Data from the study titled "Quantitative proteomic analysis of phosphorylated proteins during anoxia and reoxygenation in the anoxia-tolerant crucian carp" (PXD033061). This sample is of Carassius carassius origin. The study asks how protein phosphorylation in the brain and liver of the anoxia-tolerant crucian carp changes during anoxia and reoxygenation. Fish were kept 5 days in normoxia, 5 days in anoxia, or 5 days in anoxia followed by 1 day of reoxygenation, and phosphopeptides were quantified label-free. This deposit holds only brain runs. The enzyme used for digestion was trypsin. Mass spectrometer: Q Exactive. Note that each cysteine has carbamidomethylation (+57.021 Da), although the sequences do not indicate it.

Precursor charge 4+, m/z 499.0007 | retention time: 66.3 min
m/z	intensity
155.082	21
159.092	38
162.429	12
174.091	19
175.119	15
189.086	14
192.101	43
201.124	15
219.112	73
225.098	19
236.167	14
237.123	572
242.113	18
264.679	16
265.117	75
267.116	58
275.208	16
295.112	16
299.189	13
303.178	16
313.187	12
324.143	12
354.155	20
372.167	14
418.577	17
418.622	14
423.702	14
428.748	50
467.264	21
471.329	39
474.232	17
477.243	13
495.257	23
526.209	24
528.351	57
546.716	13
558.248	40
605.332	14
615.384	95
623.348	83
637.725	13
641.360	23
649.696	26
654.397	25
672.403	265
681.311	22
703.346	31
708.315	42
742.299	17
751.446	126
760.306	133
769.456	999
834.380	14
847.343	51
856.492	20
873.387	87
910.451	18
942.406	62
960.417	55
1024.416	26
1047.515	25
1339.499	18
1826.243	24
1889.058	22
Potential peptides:
1) TYFSHWSDLSPGSGPVKK | 99%
PTMs: none | Formula: C92H133N23O27 | Cleavages seen: 9 of 17 | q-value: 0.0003 | Order not fixed by the main ion series: T1-Y2, F3-D8, P15-V16
Annotated peaks: int. PG at 155.082; Imm-W at 159.092; int. LS at 201.124; int. SH at 225.098; y4(2+) at 236.167; a2 at 237.123; int. SPG at 242.113; y5(2+) at 264.679; b2 at 265.117; y2 at 275.208; y6-H2O(2+) at 299.189; int. HW at 324.143; int. FSH-H2O at 354.155; int. FSH at 372.167; y9(2+) at 428.748; y4 at 471.329; int. PGSGPV at 495.257; y5 at 528.351; int. FSHW at 558.248; y6 at 615.384; y7-H2O at 654.397; y7 at 672.403; y8-H2O at 751.446; y8 at 769.456; y9 at 856.492; b8 at 1024.416